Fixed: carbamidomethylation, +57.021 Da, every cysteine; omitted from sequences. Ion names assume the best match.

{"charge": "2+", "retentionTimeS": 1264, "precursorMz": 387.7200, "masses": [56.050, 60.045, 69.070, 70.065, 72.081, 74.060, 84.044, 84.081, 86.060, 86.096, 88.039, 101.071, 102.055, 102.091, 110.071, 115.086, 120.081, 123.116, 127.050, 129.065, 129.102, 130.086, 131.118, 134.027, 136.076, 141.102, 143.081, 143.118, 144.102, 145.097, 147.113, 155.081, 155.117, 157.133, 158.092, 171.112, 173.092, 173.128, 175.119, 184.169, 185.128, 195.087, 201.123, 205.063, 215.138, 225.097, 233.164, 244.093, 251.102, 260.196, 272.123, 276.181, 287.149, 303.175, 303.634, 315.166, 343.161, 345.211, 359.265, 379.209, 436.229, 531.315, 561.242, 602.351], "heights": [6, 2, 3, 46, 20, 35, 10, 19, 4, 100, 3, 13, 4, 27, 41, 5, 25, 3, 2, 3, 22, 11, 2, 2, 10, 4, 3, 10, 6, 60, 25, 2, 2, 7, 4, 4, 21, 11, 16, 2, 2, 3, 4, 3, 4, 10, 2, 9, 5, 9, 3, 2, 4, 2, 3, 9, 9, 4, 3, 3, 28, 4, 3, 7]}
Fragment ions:
147.11 → y(1)
260.20 → y(2)
359.27 → y(3)
531.32 → y(5)
602.35 → y(6)
173.09 → b(2)
129.10 → y(1)-H2O
130.09 → y(1)-NH3
155.08 → b(2)-H2O
74.06 → a(1)
145.10 → a(2)
379.21 → prec-NH3 2+
101.07 → internal-AG-CO
115.09 → internal-AA-CO
129.07 → internal-AG
143.08 → internal-AA
244.09 → internal-AGD
272.12 → internal-GDV
343.16 → internal-AGDV
72.08 → Imm-V
84.08 → Imm-K-NH3
86.10 → Imm-L/I
88.04 → Imm-D
Possible peptides:
1. TAAGDVIK (prob. 0.75)
Observed mass: 773.425 Da

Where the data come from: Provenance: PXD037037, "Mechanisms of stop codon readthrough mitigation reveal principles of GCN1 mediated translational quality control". Species in the dataset: Caenorhabditis elegans and Homo sapiens. Protease: trypsin. Mass spectrometer: Q Exactive HF. Fragmentation method: HCD.